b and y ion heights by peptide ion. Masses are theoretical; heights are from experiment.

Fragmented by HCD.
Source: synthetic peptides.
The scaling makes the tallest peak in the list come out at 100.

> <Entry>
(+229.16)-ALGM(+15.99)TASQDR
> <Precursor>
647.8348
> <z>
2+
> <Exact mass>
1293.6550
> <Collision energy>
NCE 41
m/z | Relative intensity | Annotation
--- | --- | ---
175.119 | 100 | y1
290.146 | 6 | y2
301.207 | 66 | b1
414.291 | 25 | b2
418.204 | 6 | y3
471.313 | 27 | b3
505.237 | 7 | y4
576.274 | 53 | y5
618.348 | 3 | b4
677.321 | 16 | y6
719.396 | 6 | b5
790.433 | 2 | b6
877.465 | 2 | b7

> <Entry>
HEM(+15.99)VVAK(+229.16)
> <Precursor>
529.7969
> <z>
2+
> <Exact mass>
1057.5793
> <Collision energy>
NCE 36
m/z | Relative intensity | Annotation
--- | --- | ---
267.109 | 100 | b2
376.276 | 41 | y1
414.144 | 13 | b3
447.313 | 80 | y2
513.213 | 13 | b4
546.381 | 79 | y3
612.281 | 6 | b5
645.450 | 48 | y4
683.318 | 2 | b6
792.485 | 23 | y5
921.528 | 11 | y6

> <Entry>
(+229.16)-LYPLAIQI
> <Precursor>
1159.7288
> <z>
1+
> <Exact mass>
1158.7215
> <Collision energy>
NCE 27
m/z | Relative intensity | Annotation
--- | --- | ---
260.160 | 3 | y2
343.254 | 25 | b1
373.245 | 3 | y3
506.318 | 100 | b2
603.370 | 6 | b3
654.419 | 41 | y6
716.454 | 38 | b4
787.492 | 87 | b5
817.482 | 24 | y7
900.576 | 97 | b6
1028.634 | 47 | b7

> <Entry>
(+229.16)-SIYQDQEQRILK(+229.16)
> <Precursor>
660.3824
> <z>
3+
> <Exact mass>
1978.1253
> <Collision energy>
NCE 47
m/z | Relative intensity | Annotation
--- | --- | ---
317.202 | 100 | b1
376.276 | 79 | y1
430.286 | 89 | b2
443.805 | 14 | y5++
489.360 | 61 | y2
508.327 | 4 | y6++
572.356 | 20 | y7++
593.350 | 57 | b3
602.444 | 36 | y3
689.352 | 5 | b9++
693.899 | 4 | y9++
721.408 | 20 | b4
836.435 | 43 | b5
886.604 | 4 | y5
964.494 | 9 | b6
1093.536 | 5 | b7
1143.705 | 4 | y7

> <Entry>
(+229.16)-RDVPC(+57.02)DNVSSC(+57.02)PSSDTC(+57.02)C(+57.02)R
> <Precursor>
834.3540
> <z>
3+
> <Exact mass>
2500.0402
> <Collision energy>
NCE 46
m/z | Relative intensity | Annotation
--- | --- | ---
175.119 | 19 | y1
193.639 | 4 | b1++
251.153 | 32 | b2++
300.687 | 6 | b3++
335.150 | 9 | y2
349.213 | 7 | b4++
386.271 | 11 | b1
429.229 | 10 | b5++
486.742 | 100 | b6++
495.180 | 9 | y3
501.298 | 41 | b2
543.764 | 44 | b7++
593.298 | 2 | b8++
596.228 | 52 | y4
600.367 | 9 | b3
636.814 | 3 | b9++
711.255 | 5 | y5
798.287 | 10 | y6
885.319 | 16 | y7
972.477 | 23 | b6
982.372 | 21 | y8
1086.520 | 10 | b7
1142.402 | 3 | y9
1229.434 | 3 | y10
1316.466 | 3 | y11

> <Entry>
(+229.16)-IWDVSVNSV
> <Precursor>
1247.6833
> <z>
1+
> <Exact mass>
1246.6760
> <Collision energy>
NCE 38
m/z | Relative intensity | Annotation
--- | --- | ---
343.254 | 36 | b1
529.334 | 11 | b2
644.361 | 100 | b3
743.429 | 18 | b4
830.461 | 20 | b5
929.529 | 2 | b6
1043.572 | 3 | b7